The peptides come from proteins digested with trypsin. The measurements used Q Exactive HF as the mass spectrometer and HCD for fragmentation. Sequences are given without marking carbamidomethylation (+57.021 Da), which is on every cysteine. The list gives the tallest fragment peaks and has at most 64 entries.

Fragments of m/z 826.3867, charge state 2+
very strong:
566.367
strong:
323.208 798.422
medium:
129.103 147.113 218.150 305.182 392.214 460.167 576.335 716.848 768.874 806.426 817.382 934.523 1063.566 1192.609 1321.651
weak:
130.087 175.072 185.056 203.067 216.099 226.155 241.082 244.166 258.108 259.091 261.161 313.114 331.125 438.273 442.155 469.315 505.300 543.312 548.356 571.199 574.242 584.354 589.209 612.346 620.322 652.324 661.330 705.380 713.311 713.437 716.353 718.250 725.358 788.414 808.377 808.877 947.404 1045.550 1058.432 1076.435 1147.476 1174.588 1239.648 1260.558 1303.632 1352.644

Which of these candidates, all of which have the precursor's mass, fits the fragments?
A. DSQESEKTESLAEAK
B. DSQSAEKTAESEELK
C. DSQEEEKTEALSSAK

Final answer: C, DSQEEEKTEALSSAK. Matching the b and y ions to the spectrum gives 10 for A, 7 for B and 25 for C.

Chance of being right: 0.99
Peak annotations:
- y1, 147.11
- y2, 218.15
- y3, 305.18
- y4, 392.21
- y5, 505.30
- y6, 576.34
- y7, 705.38
- y8, 806.43
- y9, 934.52
- y10, 1063.57
- y11, 1192.61
- y12, 1321.65
- y12++, 661.33
- y13++, 725.36
- y14++, 768.87
- b2, 203.07
- b3, 331.13
- b4, 460.17
- b5, 589.21
- b6, 718.25
- b8, 947.40
- b9, 1076.44
- b10, 1147.48
- b10++, 574.24
- b11, 1260.56
- y1-H2O, 129.10
- y1-NH3, 130.09
- y8-H2O, 788.41
- y10-H2O, 1045.55
- y11-H2O, 1174.59
- y12-H2O, 1303.63
- y12-H2O++, 652.32
- y13-H2O++, 716.35
- y13-NH3++, 716.85
- b2-H2O, 185.06
- b3-H2O, 313.11
- b4-H2O, 442.16
- b5-H2O, 571.20
- b9-H2O, 1058.43
- a2, 175.07
- p-H2O++, 817.38
- SQ internal, 216.10
- EE-H2O internal, 241.08
- QE internal, 258.11
- EE internal, 259.09